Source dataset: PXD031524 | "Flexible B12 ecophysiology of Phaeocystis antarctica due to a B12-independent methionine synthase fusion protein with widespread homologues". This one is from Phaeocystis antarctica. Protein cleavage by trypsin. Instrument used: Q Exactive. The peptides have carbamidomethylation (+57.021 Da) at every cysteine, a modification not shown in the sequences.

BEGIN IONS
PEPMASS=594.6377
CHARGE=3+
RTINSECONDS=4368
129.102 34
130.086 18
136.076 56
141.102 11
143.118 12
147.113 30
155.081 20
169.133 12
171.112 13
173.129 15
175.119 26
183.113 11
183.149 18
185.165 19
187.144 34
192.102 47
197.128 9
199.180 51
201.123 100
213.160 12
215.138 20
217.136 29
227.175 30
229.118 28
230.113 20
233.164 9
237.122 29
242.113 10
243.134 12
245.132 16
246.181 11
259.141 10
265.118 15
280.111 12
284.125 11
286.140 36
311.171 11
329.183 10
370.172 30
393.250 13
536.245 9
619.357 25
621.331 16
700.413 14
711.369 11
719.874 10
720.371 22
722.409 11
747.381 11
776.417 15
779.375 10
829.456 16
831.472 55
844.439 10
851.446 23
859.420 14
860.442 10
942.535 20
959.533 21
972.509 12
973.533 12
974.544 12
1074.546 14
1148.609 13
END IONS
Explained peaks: y1-H2O 129.102, y1-NH3 130.086, immonium Y 136.076, y1 147.113, y3++ 197.128, a2 237.122, y2 246.181, b2 265.118, y3 393.250, y6 722.409, y7 851.446, y10 1148.609
Peptide candidates:
1. YTPGSQPSIEESLFVK (fairly high)
Elemental formula: C81H124N18O27
Precursor mass error: +1.6 ppm
Cleavages seen: 7 of 15
Taxon: Phaeocystis antarctica
Precursor neutral mass: 1780.891 Da
Stretches of unproven order: Y1-T2, P3-Q6, P7-I9, E11-L13